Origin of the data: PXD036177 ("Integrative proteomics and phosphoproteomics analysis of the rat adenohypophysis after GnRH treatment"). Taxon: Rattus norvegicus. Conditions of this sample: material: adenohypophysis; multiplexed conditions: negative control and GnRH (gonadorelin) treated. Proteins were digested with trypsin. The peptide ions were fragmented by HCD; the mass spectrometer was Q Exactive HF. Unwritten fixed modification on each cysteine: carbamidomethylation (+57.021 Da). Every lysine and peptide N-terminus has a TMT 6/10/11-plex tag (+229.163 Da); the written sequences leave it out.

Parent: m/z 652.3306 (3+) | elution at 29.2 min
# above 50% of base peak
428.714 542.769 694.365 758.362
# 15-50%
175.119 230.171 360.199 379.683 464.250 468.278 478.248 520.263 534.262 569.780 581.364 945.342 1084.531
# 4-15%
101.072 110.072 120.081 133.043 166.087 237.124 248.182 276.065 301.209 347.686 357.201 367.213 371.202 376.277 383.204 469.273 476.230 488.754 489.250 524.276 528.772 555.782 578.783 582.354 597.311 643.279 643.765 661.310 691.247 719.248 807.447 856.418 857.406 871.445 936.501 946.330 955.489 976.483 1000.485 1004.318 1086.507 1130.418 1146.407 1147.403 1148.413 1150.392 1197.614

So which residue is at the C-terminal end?
Arginine, i.e. R.

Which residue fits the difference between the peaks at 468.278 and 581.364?
Gap: 113.086 | Match: leucine or isoleucine (L/I) | Residue mass: 113.084

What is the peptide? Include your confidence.
THLCDVEIPGQGPM[+15.9949]R
Certainty: high, 99%

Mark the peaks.
immonium Q = 101.072 | immonium H = 110.072 | immonium C(cam) = 133.043 | y1 = 175.119 | tag ion = 230.171 | int(CD) = 276.065 | y7-CH4SO++ = 347.686 | b4++ = 371.202 | y7++ = 379.683 | b5++ = 428.714 | b2 = 468.278 | y4 = 476.230 | b6++ = 478.248 | b7++ = 542.769 | b3 = 581.364 | y6-CH4SO = 597.311 | y6 = 661.310 | y7-CH4SO = 694.365 | y7 = 758.362 | y8-CH4SO = 807.447 | b5 = 856.418 | y8 = 871.445 | b6 = 955.489 | y9 = 1000.485 | b7 = 1084.531 | b8 = 1197.614

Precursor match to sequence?
The computed m/z is 652.3274; the error is therefore +4.9 ppm.